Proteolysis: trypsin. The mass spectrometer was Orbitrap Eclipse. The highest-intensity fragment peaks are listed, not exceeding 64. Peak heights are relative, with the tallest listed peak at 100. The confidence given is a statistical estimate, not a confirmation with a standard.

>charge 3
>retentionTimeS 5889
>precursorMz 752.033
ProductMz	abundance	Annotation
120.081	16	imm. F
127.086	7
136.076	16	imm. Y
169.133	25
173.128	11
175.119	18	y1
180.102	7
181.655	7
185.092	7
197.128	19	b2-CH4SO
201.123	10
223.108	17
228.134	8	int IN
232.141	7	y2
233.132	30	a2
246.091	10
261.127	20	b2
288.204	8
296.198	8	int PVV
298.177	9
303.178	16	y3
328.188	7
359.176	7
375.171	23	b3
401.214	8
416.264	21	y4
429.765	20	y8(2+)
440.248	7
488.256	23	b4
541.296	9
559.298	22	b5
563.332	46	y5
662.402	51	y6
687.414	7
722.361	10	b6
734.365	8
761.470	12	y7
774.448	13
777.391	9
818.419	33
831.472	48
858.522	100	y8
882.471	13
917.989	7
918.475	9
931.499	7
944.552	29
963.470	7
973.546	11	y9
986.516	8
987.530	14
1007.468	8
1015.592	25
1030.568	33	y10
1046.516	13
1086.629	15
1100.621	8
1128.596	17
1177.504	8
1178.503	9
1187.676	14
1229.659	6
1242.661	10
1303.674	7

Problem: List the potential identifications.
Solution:
* M[+15.9949]INLAYDDNGTGDPVVFIAGR - confident
Probably mixed in: TTLTAALGSTLAQVR, charge 2, m/z 751.93; its peaks: 687.414 = y6 | 774.448 = y7 | 831.472 = y8 | 944.552 = y9 | 1015.592 = y10 | 1086.629 = y11 | 1187.676 = y12